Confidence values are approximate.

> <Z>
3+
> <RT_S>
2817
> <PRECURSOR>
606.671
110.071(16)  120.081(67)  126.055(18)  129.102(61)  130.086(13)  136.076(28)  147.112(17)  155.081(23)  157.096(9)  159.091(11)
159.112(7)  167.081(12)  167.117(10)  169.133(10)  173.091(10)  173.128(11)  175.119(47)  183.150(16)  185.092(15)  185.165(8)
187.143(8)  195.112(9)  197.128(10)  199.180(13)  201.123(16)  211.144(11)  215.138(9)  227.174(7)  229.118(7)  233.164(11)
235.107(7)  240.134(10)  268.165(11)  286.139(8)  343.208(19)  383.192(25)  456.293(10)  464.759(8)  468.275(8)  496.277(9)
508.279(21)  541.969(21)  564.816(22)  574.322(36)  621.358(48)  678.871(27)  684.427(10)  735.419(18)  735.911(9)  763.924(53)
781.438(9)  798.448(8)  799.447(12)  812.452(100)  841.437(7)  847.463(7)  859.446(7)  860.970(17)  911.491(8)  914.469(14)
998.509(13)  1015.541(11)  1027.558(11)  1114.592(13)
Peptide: PPPGLDLISFGAAGPPRR
Est. probability: 0.99
Competing matches: nothing close
Modifications: none
Calculated mass: 1816.9948 Da
Explained intensity: 61%
Backbone bonds with an ion: 11 of 17
Stretches of unproven order: G11-R17
Identified fragments: {"812.452": "y16++", "120.081": "imm F", "763.924": "y15++", "621.358": "y12++", "175.119": "y1+", "574.322": "y17+++", "678.871": "y13++", "383.192": "internal PGLD", "155.081": "internal PG", "564.816": "y11++", "508.279": "y10++", "541.969": "y16+++", "735.419": "y14++", "860.970": "y17++", "201.123": "internal IS", "998.509": "y10-NH3+", "199.180": "internal LI-CO", "1015.541": "y10+", "173.128": "internal IS-CO", "268.165": "internal PGL", "167.117": "a2+", "195.112": "b2+", "496.277": "internal PGLDL", "781.438": "y8+", "286.139": "internal GLD", "911.491": "y9-NH3+", "464.759": "y9++", "227.174": "internal LI", "229.118": "internal LD", "235.107": "internal SF"}

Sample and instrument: Sample details: run type: standard. Fragmentation was done with HCD. Origin: chemical peptide synthesis.